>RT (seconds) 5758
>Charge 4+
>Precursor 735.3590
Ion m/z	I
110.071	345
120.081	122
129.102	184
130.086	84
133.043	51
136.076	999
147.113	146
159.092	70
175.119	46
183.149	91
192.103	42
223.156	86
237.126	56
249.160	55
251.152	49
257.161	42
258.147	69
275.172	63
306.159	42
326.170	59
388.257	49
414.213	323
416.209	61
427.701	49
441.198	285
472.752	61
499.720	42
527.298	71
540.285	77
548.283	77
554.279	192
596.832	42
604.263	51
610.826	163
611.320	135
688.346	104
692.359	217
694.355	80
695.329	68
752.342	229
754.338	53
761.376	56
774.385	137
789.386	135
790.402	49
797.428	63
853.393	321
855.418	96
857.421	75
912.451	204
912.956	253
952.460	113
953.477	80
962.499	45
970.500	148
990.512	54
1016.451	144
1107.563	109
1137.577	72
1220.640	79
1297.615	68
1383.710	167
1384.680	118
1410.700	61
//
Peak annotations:
* 136.076 = Y immonium
* 110.071 = H immonium
* 414.213 = b3
* 853.393 = y7
* 441.198 = internal-PIDD
* 912.956 = b15++ 13C
* 752.342 = y6
* 692.359 = b11++
* 912.451 = b15++
* 554.279 = b9++
* 129.102 = y1-H2O
* 1383.710 = b11
* 610.826 = b10++
* 970.500 = b8
* 147.113 = y1
* 1016.451 = y8
* 952.460 = y8-CH4SO
* 1107.563 = b9
* 688.346 = y6-CH4SO
* 223.156 = internal-HI-CO
* 130.086 = y1-NH3
* 953.477 = b8-NH3
* 1220.640 = b10
* 548.283 = y4
* 527.298 = b4
* 258.147 = y2-NH3
* 695.329 = y5
* 797.428 = b13++
* 275.172 = y2
* 326.170 = internal-PID
* 249.160 = a2
* 133.043 = C(cam) immonium
* 251.152 = internal-HI
* 388.257 = y3
* 427.701 = b7-NH3++
* 257.161 = y2-H2O
* 499.720 = y8-H2O++
Putative peptide: LYHITDQVHLYPIDDVYTGM[+15.9949]C[+57.0215]LQK 0.99
Modifications: oxidation on M20 and carbamidomethylation on C21
Elemental formula: C132H200N32O40S2
Calculated monoisotopic mass: 2937.4041 Da
Error: +0.9 ppm
Bond coverage: 16 of 23
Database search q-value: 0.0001
From protein: N-acetyllactosaminide beta-1,3-N-acetylglucosaminyltransferase 2 (B3GNT2, Q9NY97)
Position in protein: 319-342
Order not shown by the fragments: L1-H3, T5-V8, P12-I13

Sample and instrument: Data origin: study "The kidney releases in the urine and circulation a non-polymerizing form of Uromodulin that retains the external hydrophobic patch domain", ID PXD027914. Species of origin: Homo sapiens. Sample details: material: urine; method: Orbitrap Exploris 480, FAIMS 3 compensation voltages, 180 min gradient. Proteins were digested with trypsin. Note that fragmentation was by HCD.